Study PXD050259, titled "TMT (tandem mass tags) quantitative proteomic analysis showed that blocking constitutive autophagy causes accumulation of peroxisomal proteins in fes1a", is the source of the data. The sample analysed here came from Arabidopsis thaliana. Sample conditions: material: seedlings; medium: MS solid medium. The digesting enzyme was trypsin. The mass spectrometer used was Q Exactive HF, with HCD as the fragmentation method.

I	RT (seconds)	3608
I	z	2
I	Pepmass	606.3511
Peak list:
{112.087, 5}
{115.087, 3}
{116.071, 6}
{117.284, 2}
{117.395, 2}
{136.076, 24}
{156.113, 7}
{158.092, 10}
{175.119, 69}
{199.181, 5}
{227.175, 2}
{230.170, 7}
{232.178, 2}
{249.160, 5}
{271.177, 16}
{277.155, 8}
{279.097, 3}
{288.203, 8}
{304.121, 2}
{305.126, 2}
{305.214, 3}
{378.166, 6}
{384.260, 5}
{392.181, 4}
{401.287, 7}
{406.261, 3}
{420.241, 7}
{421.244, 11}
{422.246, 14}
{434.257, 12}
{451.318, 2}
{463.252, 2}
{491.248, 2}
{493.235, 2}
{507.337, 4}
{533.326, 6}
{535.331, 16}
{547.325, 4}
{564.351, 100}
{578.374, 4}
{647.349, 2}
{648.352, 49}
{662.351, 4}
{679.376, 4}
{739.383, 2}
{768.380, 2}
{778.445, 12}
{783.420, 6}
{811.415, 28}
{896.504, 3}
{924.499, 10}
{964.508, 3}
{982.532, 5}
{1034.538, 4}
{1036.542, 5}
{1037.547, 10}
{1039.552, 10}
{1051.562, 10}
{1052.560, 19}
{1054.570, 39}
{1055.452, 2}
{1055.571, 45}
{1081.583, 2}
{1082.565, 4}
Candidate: (+304.21)-EVDYLLR (prob. 0.50); alternatively (+304.21)-EVDYLIR (prob. 0.50)
Leucine and isoleucine cannot be told apart here.
Observed mass: 1210.688 Da
Labelled peaks (first sequence): 112.087 [R-17 immonium], 136.076 [Y immonium], 158.092 [y1-17], 175.119 [y1], 199.181 [internal-LL-28], 227.175 [internal-LL], 249.160 [internal-YL-28], 271.177 [y2-17], 277.155 [internal-YL], 279.097 [internal-DY], 288.203 [y2], 305.214 [cleaved tag], 378.166 [internal-VDY], 384.260 [y3-17], 392.181 [internal-DYL], 401.287 [y3], 406.261 [a1], 434.257 [b1], 491.248 [internal-VDYL], 533.326 [b2], 547.325 [y4-17], 564.351 [y4], 648.352 [b3], 662.351 [y5-17], 679.376 [y5], 778.445 [y6], 783.420 [a4], 811.415 [b4], 896.504 [a5], 924.499 [b5]